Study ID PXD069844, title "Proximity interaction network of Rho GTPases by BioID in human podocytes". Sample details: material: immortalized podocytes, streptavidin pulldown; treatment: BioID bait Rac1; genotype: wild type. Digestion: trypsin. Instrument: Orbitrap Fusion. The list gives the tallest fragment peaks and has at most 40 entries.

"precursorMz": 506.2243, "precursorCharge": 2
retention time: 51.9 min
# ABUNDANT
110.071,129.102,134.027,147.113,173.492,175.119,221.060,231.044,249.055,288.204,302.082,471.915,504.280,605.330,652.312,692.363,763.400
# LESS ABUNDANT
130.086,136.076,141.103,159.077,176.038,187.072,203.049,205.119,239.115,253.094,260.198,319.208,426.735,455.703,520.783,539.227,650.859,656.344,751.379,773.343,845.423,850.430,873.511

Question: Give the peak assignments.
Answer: 175.119 -> y1 +R, 288.204 -> y2 +L, 504.280 -> y4 +TD, 605.330 -> y5 +T, 692.363 -> y6 +S, 763.400 -> y7 +A, 850.430 -> y8 +S, 249.055 -> b2 +C[Carboxymethyl]S, 231.044 -> b2-H2O, 302.082 -> b3-H2O, 134.027 -> a1, 221.060 -> a2, 159.077 -> internal-SA

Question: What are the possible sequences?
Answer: C[Carboxymethyl]SASTTDLR
P(correct): 0.99
Likely co-fragmented peptide: HDSAQLVLK (2+, m/z 505.78): 147.113 -> y1, 253.094 -> b2, 260.198 -> y2, 539.227 -> b5, 652.312 -> b6, 751.379 -> b7, 873.511 -> y8